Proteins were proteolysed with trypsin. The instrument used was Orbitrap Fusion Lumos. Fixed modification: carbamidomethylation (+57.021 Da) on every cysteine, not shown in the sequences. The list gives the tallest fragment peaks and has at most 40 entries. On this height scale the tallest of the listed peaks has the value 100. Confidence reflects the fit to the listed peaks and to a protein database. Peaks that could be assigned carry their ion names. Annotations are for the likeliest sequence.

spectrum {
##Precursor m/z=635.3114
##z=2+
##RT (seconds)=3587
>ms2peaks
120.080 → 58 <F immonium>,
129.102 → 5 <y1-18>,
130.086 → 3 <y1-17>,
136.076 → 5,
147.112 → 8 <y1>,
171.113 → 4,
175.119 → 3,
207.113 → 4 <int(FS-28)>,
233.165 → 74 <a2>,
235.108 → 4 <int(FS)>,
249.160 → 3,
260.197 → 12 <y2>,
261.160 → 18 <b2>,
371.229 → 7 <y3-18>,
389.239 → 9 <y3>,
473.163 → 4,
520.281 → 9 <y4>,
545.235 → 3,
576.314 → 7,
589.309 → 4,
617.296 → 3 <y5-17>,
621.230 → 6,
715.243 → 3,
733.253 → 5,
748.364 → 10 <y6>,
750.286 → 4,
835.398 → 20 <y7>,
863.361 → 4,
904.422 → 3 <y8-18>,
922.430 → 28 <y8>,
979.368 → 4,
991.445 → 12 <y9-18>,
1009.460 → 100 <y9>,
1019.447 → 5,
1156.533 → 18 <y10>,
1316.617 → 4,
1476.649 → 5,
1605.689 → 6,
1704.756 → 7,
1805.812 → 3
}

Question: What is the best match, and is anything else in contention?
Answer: LFSSSNNMELK, probability 0.99